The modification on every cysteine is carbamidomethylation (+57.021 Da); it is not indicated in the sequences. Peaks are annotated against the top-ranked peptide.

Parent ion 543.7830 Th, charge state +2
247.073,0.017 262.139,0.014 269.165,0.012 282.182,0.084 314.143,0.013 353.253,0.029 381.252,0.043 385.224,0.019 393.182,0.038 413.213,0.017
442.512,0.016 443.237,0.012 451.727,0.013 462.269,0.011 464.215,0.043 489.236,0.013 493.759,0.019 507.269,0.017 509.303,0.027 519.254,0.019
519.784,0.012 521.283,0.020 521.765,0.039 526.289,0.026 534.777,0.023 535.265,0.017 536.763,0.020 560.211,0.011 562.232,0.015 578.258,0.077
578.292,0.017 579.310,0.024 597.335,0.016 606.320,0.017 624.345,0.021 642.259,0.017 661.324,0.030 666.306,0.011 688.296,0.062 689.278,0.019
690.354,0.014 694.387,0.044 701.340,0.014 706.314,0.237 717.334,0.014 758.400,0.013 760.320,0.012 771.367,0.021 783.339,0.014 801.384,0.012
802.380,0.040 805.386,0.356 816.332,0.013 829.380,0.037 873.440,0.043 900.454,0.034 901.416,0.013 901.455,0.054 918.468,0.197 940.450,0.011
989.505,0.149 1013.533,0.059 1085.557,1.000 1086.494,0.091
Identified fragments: 262.14 is y2, 393.18 is y3, 464.22 is y4, 578.26 is y5, 706.31 is y6, 805.39 is y7, 918.47 is y8, 989.51 is y9, 282.18 is b3, 381.25 is b4, 509.30 is b5, 694.39 is b7, 940.45 is b9, 688.30 is y6-18, 900.45 is y8-18, 606.32 is b6-17, 353.25 is a4, 534.78 is precursor-18^2, 535.27 is precursor-17^2, 247.07 is internal MD, 314.14 is internal QNA, 413.21 is internal VQNA
Best candidate: PAIVQNAMDK [very strong]
Modifications: none
Molecular formula: C46H79N13O15S
Monoisotopic mass: 1085.5539 Da
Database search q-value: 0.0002
From protein: Pyruvate flavodoxin/ferredoxin oxidoreductase domain protein (Amuc_0799, B2UQ98)
Taxon: Akkermansia muciniphila
Precursor neutral mass: 1085.551 Da
Peptide ends: one end was not made by the enzyme

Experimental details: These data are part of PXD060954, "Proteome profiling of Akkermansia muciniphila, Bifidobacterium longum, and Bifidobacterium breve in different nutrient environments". Taxon: Akkermansia muciniphila ATCC BAA-835. Experimental condition: strain: ATCC BAA-835; treatment: monoculture; medium: BHI base medium; material: cell pellet; time: 24 h. The peptides result from digestion with trypsin. Instrument | timsTOF Pro.